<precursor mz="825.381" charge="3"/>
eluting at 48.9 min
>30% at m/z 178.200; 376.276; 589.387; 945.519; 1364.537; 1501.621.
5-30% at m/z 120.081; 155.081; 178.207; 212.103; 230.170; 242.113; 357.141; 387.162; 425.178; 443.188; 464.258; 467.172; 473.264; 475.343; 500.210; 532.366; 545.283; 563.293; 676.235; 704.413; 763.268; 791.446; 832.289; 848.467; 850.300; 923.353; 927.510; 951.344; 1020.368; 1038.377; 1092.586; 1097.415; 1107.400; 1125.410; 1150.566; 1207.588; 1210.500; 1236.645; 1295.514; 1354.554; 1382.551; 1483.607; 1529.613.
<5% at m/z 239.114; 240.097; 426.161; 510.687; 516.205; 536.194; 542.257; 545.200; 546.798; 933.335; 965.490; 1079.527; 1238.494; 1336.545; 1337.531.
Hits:
* RDDEC[Carbamidomethyl]SSTSSLGSFPGSDGGVK[TMT6plex], almost certain, 99%
Modified residues: carbamidomethylation on C5 and a TMT 6/10/11-plex tag on K22; Theoretical neutral mass: 2473.1230 Da; Share of listed intensity explained: 80%; Cleavages seen: 19 of 21; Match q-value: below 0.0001; Organism: Mus musculus; Neutral mass: 2473.121 Da; Residues whose order the peaks leave open: R1-D3
Ion assignments: 120.081 immonium F; 155.081 internal PG; 230.170 whole tag; 242.113 internal PGS; 357.141 internal PGSD; 376.276 y1; 387.162 b3; 464.258 y8-H2O++; 467.172 b8-H2O++; 473.264 y8++; 475.343 y2; 510.687 b9-H2O++; 516.205 b4; 532.366 y3; 546.798 y9++; 589.387 y4; 676.235 b5; 704.413 y5; 763.268 b6; 791.446 y6; 832.289 b7-H2O; 848.467 y7; 850.300 b7; 923.353 a8; 927.510 y8-H2O; 933.335 b8-H2O; 945.519 y8; 951.344 b8; 1020.368 b9-H2O; 1038.377 b9; 1092.586 y9; 1097.415 a10; 1107.400 b10-H2O; 1125.410 b10; 1210.500 a11; 1236.645 y11; 1238.494 b11; 1295.514 b12; 1354.554 a13; 1364.537 b13-H2O; 1382.551 b13; 1501.621 a14; 1529.613 b14

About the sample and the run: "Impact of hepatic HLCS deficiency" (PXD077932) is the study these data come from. Organism(s): Mus musculus. enzyme=trypsin. Setup: Orbitrap Fusion Lumos, HCD.